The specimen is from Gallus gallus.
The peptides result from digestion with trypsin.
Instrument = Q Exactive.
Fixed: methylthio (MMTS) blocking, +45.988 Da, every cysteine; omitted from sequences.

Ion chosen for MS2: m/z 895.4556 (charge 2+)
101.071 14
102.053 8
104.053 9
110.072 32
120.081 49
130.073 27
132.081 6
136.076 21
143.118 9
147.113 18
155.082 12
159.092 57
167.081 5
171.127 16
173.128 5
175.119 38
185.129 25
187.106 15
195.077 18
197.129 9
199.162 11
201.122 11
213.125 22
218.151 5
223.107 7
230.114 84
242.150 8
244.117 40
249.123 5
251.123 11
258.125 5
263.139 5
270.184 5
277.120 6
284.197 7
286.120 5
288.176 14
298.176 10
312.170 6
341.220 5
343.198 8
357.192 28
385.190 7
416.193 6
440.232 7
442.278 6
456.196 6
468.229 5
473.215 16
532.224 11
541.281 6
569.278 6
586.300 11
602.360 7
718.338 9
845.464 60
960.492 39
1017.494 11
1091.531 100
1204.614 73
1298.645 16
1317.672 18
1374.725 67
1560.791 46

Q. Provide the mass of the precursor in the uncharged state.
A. Computed: 1788.897 Da. Method: (m/z − 1.00728) × 2.

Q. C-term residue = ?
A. Arginine, R.

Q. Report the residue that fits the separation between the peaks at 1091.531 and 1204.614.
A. The separation is 113.083, consistent with leucine or isoleucine (L/I) at residue mass 113.084.

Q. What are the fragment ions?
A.
175.119 y1 +R
602.360 y5
845.464 y7 +GW
960.492 y8 +D
1091.531 y9 +M
1204.614 y10 +I
1374.725 y12 +GL
1560.791 y13 +W
230.114 b2 +TQ
416.193 b3 +W
473.215 b4 +G
586.300 b5 +L
569.278 b5-NH3
173.128 SL-CO internal
201.122 SL internal
284.197 GLI internal
357.192 WGL internal
101.071 Q immonium
104.053 M immonium
159.092 W immonium

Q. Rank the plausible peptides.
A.
  TQWGLIMDGWNSLIR 99%

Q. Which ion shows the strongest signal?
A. Ion: y9. m/z: 1091.531. Corresponds to the last 9 residues (MDGWNSLIR), charge 1+.